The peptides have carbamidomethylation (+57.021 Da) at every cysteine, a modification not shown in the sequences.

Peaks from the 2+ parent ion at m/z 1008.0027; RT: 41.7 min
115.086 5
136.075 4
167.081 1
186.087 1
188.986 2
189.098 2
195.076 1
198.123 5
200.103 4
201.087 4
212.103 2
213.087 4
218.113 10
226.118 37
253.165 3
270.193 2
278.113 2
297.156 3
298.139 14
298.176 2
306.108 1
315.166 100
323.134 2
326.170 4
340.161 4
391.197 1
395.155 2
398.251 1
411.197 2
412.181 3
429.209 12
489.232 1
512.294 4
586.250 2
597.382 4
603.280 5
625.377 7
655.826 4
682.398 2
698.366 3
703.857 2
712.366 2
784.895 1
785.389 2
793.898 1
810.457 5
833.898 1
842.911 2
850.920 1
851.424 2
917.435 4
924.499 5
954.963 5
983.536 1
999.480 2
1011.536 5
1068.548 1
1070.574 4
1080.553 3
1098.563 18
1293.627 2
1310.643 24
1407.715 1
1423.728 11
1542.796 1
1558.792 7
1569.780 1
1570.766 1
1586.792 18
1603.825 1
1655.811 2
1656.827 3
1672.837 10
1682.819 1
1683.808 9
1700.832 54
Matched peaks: 315.166 -> y3+, 1700.832 -> b15+, 226.118 -> internal PQ, 1310.643 -> b12+, 1098.563 -> b10+, 1586.792 -> b14+, 298.139 -> y3-NH3+, 429.209 -> y4+, 1423.728 -> b13+, 1672.837 -> a15+, 218.113 -> y2+, 1683.808 -> b15-NH3+, 1558.792 -> a14+, 625.377 -> b5+, 954.963 -> b17-NH3++, 198.123 -> internal PQ-CO, 1011.536 -> b9+, 924.499 -> b8+, 810.457 -> b7+, 603.280 -> internal PDIYN, 201.087 -> y2-NH3+, 917.435 -> y8+, 1070.574 -> a10+, 213.087 -> internal PD, 200.103 -> y2-H2O+, 655.826 -> b12++, 340.161 -> internal NPQ, 136.075 -> immonium Y, 326.170 -> internal PDI, 512.294 -> b4+, 597.382 -> a5+, 1080.553 -> b10-H2O+, 297.156 -> y3-H2O+, 253.165 -> b2-NH3+, 412.181 -> y4-NH3+, 712.366 -> b13++, 278.113 -> internal YN, 270.193 -> b2+, 411.197 -> y4-H2O+, 682.398 -> b6+, 212.103 -> internal NP, 703.857 -> b13-NH3++, 851.424 -> b15++ iso1, 999.480 -> precursor-NH3++, 1293.627 -> b12-NH3+, 785.389 -> b14-NH3++, 983.536 -> a9+, 793.898 -> b14++, 489.232 -> internal PDIY, 850.920 -> b15++, 784.895 -> b14-H2O++, 391.197 -> internal IYN, 1682.819 -> b15-H2O+, 398.251 -> b3+, 186.087 -> internal GQ
Top candidate: LRQNIGQNSSPDIYNPQA, 0.99
PTMs: none | Formula: C85H135N27O30 | Calculated monoisotopic mass: 2013.9868 Da | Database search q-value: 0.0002 | From protein: Glycinin G2 (GY2, P04405) | Position in protein: 311-328

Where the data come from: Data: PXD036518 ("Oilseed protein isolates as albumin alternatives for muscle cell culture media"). Conditions of this sample: organism: Glycine max; material: soybean protein isolate; extract: alkaline extraction, acid precipitation, soluble at pH 7.2, ultrafiltration 3 kDa. Protein cleavage by trypsin. Instrument = Orbitrap Exploris 480; fragmentation = HCD.